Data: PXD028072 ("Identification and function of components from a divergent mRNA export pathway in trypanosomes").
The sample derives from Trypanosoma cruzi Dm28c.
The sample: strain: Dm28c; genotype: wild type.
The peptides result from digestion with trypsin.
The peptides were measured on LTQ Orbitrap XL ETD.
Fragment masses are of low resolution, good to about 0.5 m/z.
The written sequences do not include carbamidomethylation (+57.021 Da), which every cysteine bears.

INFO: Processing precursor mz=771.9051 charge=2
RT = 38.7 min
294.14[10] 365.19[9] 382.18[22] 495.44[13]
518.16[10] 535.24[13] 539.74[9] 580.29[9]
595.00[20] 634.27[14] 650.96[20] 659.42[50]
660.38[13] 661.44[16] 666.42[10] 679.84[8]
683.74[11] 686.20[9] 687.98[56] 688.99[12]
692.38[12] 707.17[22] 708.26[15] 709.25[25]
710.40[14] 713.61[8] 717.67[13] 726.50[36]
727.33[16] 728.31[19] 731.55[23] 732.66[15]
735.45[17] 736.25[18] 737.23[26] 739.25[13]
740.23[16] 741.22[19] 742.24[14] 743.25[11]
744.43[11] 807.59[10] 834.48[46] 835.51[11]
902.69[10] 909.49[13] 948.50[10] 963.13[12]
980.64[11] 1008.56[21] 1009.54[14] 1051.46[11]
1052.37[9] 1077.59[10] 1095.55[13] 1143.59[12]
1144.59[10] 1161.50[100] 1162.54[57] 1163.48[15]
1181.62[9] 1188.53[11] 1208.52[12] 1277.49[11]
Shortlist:
  APGRPTESLVSICR (prob. 99%)
Mods: only the fixed ones; Molecular formula: C64H111N21O21S; Precursor mass error: -1.8 ppm; Cleavages seen: 9 of 13; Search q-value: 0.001; Organism: Trypanosoma cruzi; Measured neutral mass: 1541.796 Da; Order taken from the database: A1-P2, P5-T6, S8-L9, C13-R14
Peak identities: 535.24 is y4 | 634.27 is y5 +V | 834.48 is y7 +SL | 1161.50 is y10 +PTE | 659.42 is y11²⁺ +R | 687.98 is y12²⁺ +G | 382.18 is b4 | 580.29 is b6 +PT | 709.25 is b7 +E | 909.49 is b9 +SL | 1008.56 is b10 +V | 1095.55 is b11 +S | 1208.52 is b12 +I | 518.16 is y4-NH3 | 1143.59 is y10-H2O | 365.19 is b4-NH3 | 692.38 is b7-NH3 | 1077.59 is b11-H2O | 710.40 is b7 M+1 | 835.51 is y7 M+1 | 1009.54 is b10 M+1 | 1144.59 is y10-H2O M+1 | 1162.54 is y10 M+1